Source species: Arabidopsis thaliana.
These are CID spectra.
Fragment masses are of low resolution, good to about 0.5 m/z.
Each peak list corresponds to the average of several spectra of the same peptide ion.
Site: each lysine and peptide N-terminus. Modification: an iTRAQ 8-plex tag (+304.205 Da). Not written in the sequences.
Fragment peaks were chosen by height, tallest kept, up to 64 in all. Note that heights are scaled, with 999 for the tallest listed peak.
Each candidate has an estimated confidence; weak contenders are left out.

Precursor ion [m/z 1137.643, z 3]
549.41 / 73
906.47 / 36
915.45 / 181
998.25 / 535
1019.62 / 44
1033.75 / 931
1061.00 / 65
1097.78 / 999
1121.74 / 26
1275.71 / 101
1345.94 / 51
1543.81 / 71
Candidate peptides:
1. LAEPTVTPVGTTAPAAAAAAAGAPAAPYVPK: weak
What each peak is: 915.45 [b6], 998.25 [b19++], 1033.75 [b20++], 1097.78 [b22++], 1345.94 [y11]